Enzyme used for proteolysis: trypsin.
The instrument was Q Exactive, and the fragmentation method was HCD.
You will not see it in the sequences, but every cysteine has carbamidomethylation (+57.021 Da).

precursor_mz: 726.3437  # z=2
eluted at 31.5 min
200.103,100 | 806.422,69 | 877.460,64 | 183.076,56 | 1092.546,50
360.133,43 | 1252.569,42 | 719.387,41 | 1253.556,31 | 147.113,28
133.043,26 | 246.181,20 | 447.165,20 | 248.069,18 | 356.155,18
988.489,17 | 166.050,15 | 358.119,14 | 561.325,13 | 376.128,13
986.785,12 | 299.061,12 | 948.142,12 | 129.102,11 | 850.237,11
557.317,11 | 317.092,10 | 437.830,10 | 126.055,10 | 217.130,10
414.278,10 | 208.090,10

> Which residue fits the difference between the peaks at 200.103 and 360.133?
The interval measures 160.030 and matches cysteine (C) with carbamidomethylation, residue mass 160.031.

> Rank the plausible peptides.
  AQCSQASGTSDLVK - 0.99

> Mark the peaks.
mz,ion
147.113,y1 +K
246.181,y2 +V
561.325,y5 +SDL
719.387,y7 +GT
806.422,y8 +S
877.460,y9 +A
1092.546,y11 +SQ
1252.569,y12 +C
200.103,b2 +AQ
360.133,b3 +C
447.165,b4 +S
129.102,y1-H2O
988.489,y10-NH3
183.076,b2-NH3
248.069,internal CS
358.119,internal QCS-H2O
376.128,internal QCS
133.043,imm(C(cam))

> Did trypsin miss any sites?
No, none.